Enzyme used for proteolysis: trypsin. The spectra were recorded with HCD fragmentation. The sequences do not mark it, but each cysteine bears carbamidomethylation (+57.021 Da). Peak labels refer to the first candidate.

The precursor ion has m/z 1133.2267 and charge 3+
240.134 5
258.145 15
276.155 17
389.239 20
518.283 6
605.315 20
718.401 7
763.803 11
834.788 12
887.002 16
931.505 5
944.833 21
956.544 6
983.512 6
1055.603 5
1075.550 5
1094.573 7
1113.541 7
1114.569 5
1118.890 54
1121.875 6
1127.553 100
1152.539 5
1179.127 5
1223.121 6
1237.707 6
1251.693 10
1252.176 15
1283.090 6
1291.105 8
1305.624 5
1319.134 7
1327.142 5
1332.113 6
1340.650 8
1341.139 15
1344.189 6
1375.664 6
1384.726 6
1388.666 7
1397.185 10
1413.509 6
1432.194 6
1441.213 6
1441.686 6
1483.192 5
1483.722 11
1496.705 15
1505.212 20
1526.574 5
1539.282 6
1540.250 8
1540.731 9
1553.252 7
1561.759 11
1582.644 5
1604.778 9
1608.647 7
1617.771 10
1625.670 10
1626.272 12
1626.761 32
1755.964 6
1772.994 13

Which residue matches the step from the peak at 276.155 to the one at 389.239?
That is a gap of 113.084, so it matches leucine or isoleucine (L/I) (residue mass 113.084).

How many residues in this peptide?
Residue count: 28.

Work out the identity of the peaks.
- 276.16: y2
- 389.24: y3
- 518.28: y4
- 605.32: y5
- 718.40: y6
- 931.51: y8
- 1094.57: y9
- 1772.99: y15
- 887.00: y15^2
- 1251.69: y21^2
- 1539.28: y26^2
- 1413.51: b11
- 1526.57: b12
- 763.80: b12^2
- 1625.67: b13
- 1152.54: b19^2
- 1291.11: b21^2
- 1340.65: b22^2
- 1397.19: b23^2
- 1505.21: b25^2
- 1561.76: b26^2
- 1626.27: b27^2
- 258.15: y2-18
- 1755.96: y15-17
- 1608.65: b13-17
- 1332.11: b22-17^2
- 1388.67: b23-17^2
- 1432.19: b24-17^2
- 1496.71: b25-17^2
- 1553.25: b26-17^2
- 1617.77: b27-17^2
- 1127.55: precursor-17^3
- 1626.76: b27^2+i

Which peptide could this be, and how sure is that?
(+42.01)-MFEDSEDSCRNLVPVQRVVYNVLSELEK
Confidence in the match: 0.90